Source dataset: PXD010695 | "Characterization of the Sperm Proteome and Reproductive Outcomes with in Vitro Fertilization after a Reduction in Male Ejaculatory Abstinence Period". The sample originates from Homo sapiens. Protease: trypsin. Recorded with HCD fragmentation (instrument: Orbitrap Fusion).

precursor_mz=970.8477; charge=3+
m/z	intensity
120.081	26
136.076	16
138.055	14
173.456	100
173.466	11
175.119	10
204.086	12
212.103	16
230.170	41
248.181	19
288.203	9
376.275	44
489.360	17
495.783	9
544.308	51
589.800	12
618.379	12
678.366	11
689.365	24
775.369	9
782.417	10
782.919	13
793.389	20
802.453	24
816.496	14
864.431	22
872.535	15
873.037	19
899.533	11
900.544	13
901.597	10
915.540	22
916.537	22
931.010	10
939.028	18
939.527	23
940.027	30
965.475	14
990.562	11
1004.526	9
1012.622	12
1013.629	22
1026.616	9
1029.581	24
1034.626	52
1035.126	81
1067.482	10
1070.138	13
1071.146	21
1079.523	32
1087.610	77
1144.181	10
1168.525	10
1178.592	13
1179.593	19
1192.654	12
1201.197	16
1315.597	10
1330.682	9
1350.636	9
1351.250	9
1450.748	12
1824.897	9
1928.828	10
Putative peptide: (+229.16)-LGSSDILNYSGNLMEPPFQNQK(+229.16) (90%)
PTMs: a TMT 6/10/11-plex tag on the N-terminus and a TMT 6/10/11-plex tag on K22
Formula: C123[13C]8H206N30[15N]2O40S
Intensity explained: 34%
Bond coverage: 10 of 21
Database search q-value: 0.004
Protein's organism: Homo sapiens
Order not fixed by the main ion series: L1-D5, S10-N12, L13-E15, P17-Q19, N20-Q21
Matched peaks:
- 376.275: y1 +K(+229.16)
- 618.379: y3 +NQ
- 990.562: y6 +PFQ
- 495.783: y6 2+
- 1087.610: y7 +P
- 544.308: y7 2+
- 689.365: b5
- 802.453: b6 +I
- 915.540: b7 +L
- 1029.581: b8 +N
- 1192.654: b9 +Y
- 1450.748: b12 +SGN
- 1330.682: y9-NH3
- 120.081: imm. F
- 136.076: imm. Y
- 230.170: tag ion
- 916.537: b7 M+1